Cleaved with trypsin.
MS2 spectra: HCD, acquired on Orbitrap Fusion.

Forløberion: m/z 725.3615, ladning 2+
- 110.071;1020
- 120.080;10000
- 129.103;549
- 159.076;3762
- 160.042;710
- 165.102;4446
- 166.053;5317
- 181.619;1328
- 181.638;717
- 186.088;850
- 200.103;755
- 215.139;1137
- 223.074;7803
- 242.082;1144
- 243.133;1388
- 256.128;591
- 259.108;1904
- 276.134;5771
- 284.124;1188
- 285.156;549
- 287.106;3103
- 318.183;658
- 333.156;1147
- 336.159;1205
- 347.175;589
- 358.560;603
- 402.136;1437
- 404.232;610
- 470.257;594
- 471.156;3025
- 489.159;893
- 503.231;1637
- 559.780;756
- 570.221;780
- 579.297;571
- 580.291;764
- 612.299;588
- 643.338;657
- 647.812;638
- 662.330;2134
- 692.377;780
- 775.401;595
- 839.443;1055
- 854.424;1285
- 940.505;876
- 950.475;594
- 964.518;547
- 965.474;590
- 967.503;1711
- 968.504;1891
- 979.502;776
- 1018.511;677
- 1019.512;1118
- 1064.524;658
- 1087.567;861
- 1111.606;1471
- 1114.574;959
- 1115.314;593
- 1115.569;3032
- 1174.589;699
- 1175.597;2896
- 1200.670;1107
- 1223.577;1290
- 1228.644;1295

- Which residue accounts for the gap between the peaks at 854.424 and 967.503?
  Between the peaks lies a gap of 113.079, matching leucine or isoleucine (L/I), for which the residue mass is 113.084.

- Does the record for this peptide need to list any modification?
  Yes, the peptide is modified: oxidation on M13.

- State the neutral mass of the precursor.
  1448.708 Da, calculated as (m/z − 1.00728) × 2.

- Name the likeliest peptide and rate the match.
  FQGVVEHGLFLGM[Oxidation]
Probability correct: 0.99

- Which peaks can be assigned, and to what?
  110.071,immonium H
120.080,immonium F
159.076,y2-CH4SO+
166.053,y1+
223.074,y2+
259.108,b2-NH3+
276.134,b2+
285.156,QGV internal
318.183,GLF internal
333.156,b3+
336.159,y3+
854.424,b8+
950.475,b9-NH3+
967.503,b9+
968.504,b9+ isotope
1018.511,y9+
1114.574,b10+
1174.589,y11+